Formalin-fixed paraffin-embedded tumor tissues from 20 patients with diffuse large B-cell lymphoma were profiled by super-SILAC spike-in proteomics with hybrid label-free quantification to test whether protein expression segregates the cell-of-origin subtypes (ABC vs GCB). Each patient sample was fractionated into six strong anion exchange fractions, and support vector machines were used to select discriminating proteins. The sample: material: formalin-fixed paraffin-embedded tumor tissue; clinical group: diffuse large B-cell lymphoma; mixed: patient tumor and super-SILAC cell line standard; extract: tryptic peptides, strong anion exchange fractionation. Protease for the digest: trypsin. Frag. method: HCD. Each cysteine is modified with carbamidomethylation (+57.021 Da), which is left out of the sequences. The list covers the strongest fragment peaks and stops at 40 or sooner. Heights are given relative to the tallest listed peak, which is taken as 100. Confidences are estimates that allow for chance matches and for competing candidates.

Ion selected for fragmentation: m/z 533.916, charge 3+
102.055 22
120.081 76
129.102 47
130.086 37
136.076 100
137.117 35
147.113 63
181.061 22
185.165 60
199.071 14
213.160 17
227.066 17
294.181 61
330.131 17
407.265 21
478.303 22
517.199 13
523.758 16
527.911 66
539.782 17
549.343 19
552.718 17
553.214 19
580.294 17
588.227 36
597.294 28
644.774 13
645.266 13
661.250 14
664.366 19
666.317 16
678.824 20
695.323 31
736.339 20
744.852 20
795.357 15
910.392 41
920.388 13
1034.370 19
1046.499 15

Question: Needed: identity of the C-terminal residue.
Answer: K = lysine.

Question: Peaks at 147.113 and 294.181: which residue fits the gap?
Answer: Delta = 147.068; match: phenylalanine (F) (residue mass 147.068).

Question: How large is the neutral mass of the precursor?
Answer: 1598.726 Da, from (m/z − 1.00728) × 3.

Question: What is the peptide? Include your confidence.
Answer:
1. QDYN[Deamidated]REEDAALFK [0.99]

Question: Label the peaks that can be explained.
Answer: imm. Y = 136.076 | imm. F = 120.081 | p-H2O^3+ = 527.911 | y1 = 147.113 | y2 = 294.181 | y1-H2O = 129.102 | y1-NH3 = 130.086 | b10-H2O^2+ = 588.227 | y10^2+ = 597.294 | imm. E = 102.055 | y4 = 478.303 | y3 = 407.265 | y11^2+ = 678.824 | y12^2+ = 736.339 | y5 = 549.343 | b9-H2O^2+ iso1 = 553.214 | b8-NH3 = 1034.370 | y6 = 664.366 | y9^2+ = 539.782 | b2-NH3 = 227.066 | b9-H2O^2+ = 552.718 | b11-NH3^2+ = 645.266 | b8-H2O^2+ = 517.199 | b11-H2O^2+ = 644.774

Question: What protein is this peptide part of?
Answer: Interferon regulatory factor 4 (IRF4, Q15306), residues 60 to 72.

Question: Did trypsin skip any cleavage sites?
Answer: Cleavage was missed after R5, for a total of 1.

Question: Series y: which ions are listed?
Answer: y1, y2, y3, y4, y5, y6, y9, y10, y11 and y12.

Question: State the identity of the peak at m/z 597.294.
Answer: The peak at m/z 597.294 belongs to y10^2+, i.e. the last 10 residues (NREEDAALFK), charge 2+.